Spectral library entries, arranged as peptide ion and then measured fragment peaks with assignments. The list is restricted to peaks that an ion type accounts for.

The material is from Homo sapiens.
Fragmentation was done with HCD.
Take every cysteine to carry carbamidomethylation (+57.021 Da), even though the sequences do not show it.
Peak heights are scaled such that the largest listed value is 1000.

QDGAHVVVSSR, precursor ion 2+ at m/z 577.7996
101.071; 89 [a1]
110.072; 592 [immonium H]
112.087; 42 [immonium R-NH3]
158.092; 85 [y1-NH3]
175.119; 222 [y1]
199.144; 48 [int. VV]
209.105; 50 [int. AH]
209.139; 135 [int. HV-CO]
226.082; 104 [b2-H2O]
227.066; 72 [b2-NH3]
237.134; 119 [int. HV]
244.093; 86 [b2]
245.124; 71 [y2-NH3]
262.151; 54 [y2]
266.124; 130 [int. GAH]
283.104; 69 [b3-H2O]
284.087; 72 [b3-NH3]
301.114; 82 [b3]
332.156; 112 [y3-NH3]
349.183; 217 [y3]
354.141; 113 [b4-H2O]
365.192; 57 [int. GAHV]
381.151; 38 [int. DGAH]
392.226; 307 [y7(2+)]
448.251; 346 [y4]
456.256; 120 [y9(2+)]
491.200; 107 [b5-H2O]
492.184; 462 [b5-NH3]
509.209; 73 [b5]
513.771; 56 [y10(2+)]
547.320; 1000 [y5]
568.794; 466 [p-H2O(2+)]
569.289; 598 [p-NH3(2+)]
580.284; 39 [a6]
590.267; 67 [b6-H2O]
591.252; 163 [b6-NH3]
608.277; 46 [b6]
646.388; 815 [y6]
689.336; 35 [b7-H2O]
690.321; 101 [b7-NH3]
783.447; 351 [y7]
789.393; 38 [b8-NH3]
854.485; 51 [y8]
911.505; 198 [y9]
1026.532; 77 [y10]
Probability correct: 0.99

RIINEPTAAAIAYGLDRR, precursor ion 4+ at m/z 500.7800
136.076; 528 [immonium Y]
157.109; 59 [y1-H2O]
157.134; 60 [int. AI-CO]
166.114; 136 [y2(2+)]
171.113; 86 [int. GL]
173.094; 56 [int. TA]
175.119; 527 [y1]
185.129; 59 [int. AI]
214.119; 56 [int. AAA]
242.198; 60 [a2]
256.166; 66 [int. AAI]
270.193; 218 [b2]
331.220; 475 [y2]
355.281; 78 [a3]
383.277; 272 [b3]
425.732; 164 [y7(2+)]
482.271; 272 [y8(2+)]
497.321; 747 [b4]
517.791; 601 [y9(2+)]
553.309; 768 [y10(2+)]
588.828; 613 [y11(2+)]
598.367; 632 [a5]
609.329; 113 [b17(3+)]
626.363; 1000 [b5]
639.351; 635 [y12(2+)]
678.872; 302 [y13-H2O(2+)]
687.875; 462 [y13(2+)]
762.392; 134 [y6-NH3]
806.456; 70 [b7-H2O]
833.432; 148 [y7-NH3]
946.508; 56 [y8-NH3]
Probability correct: 0.99

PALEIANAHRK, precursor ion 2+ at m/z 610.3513
110.072; 59 [immonium H]
129.103; 81 [y1-H2O]
141.102; 509 [a2]
147.113; 38 [y1]
157.134; 97 [int. AL-CO]
169.097; 1000 [b2]
185.129; 101 [int. AL]
215.139; 133 [int. LE-CO]
243.134; 178 [int. LE]
282.181; 318 [b3]
303.214; 75 [y2]
314.171; 70 [int. ALE]
383.229; 93 [a4]
405.241; 63 [y7(2+)]
411.224; 396 [b4]
423.248; 33 [y3-NH3]
440.274; 85 [y3]
469.764; 51 [y8(2+)]
496.315; 39 [a5]
511.311; 96 [y4]
524.309; 47 [b5]
526.305; 99 [y9(2+)]
561.823; 79 [y10(2+)]
601.841; 32 [p-NH3(2+)]
608.325; 47 [y5-NH3]
625.353; 220 [y5]
679.364; 90 [y6-NH3]
696.391; 593 [y6]
792.441; 89 [y7-NH3]
809.475; 472 [y7]
920.506; 46 [y8-H2O]
921.495; 69 [y8-NH3]
938.517; 446 [y8]
1034.578; 42 [y9-NH3]
1051.602; 346 [y9]
1122.639; 202 [y10]
Probability correct: 0.99

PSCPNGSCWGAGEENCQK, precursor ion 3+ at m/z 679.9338
147.113; 54 [y1]
159.079; 62 [int. GE-CO]
159.092; 837 [immonium W]
187.072; 135 [int. GE]
248.070; 42 [int. SC]
258.145; 105 [y2-NH3]
269.126; 41 [int. PNG]
275.082; 27 [int. NC]
275.172; 32 [y2]
289.097; 34 [int. CQ]
319.123; 50 [int. CW-CO]
327.112; 287 [b3-H2O]
345.123; 204 [b3]
347.115; 34 [int. CW]
418.178; 40 [y3-NH3]
430.156; 33 [int. GEEN]
435.203; 127 [y3]
516.190; 140 [int. PNGSC]
532.221; 45 [y4-NH3]
549.243; 295 [y4]
556.218; 117 [b5]
581.236; 43 [y10-NH3(2+)]
589.741; 31 [y10(2+)]
613.242; 59 [b6]
678.289; 348 [y5]
682.261; 133 [b7-H2O]
700.270; 117 [b7]
807.335; 215 [y6]
842.287; 156 [b8-H2O]
860.296; 215 [b8]
864.353; 1000 [y7]
935.389; 291 [y8]
992.413; 711 [y9]
1103.419; 36 [b10]
1178.478; 117 [y10]
Probability correct: 0.99

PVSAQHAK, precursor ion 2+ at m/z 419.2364
110.072; 129 [immonium H]
129.103; 120 [y1-H2O]
147.114; 37 [y1]
169.135; 841 [a2]
197.130; 342 [b2]
218.152; 35 [y2]
310.660; 30 [b6(2+)]
355.209; 149 [y3]
410.230; 33 [p-H2O(2+)]
424.195; 135 [int. SAQH]
483.263; 38 [b5]
554.309; 44 [y5]
641.343; 1000 [y6]
740.410; 353 [y7]
Probability correct: 0.95

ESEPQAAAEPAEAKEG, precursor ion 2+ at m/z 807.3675
101.071; 43 [immonium Q]
102.055; 507 [a1]
187.071; 124 [y2-H2O]
199.071; 400 [b2-H2O]
217.081; 107 [b2]
272.123; 96 [int. AAE]
297.155; 640 [int. PQA]
298.138; 324 [int. AEP]
328.113; 185 [b3-H2O]
329.181; 101 [int. EAK]
333.176; 417 [y3]
368.192; 317 [int. PQAA]
369.175; 358 [int. AAEP]
404.212; 351 [y4]
426.196; 46 [int. EPQA]
439.227; 127 [int. PQAAA]
442.192; 57 [int. SEPQ]
533.256; 87 [y5]
553.221; 118 [b5-H2O]
568.271; 340 [int. PQAAAE]
624.265; 197 [b6-H2O]
626.310; 171 [int. PAEAKE]
634.810; 390 [y13(2+)]
683.335; 48 [y7-H2O]
695.291; 46 [b7-H2O]
701.346; 1000 [y7]
812.369; 165 [y8-H2O]
830.391; 195 [y8]
901.422; 299 [y9]
972.457; 409 [y10]
1043.499; 436 [y11]
1154.520; 54 [y12-NH3]
1268.610; 228 [y13]
Probability correct: 0.99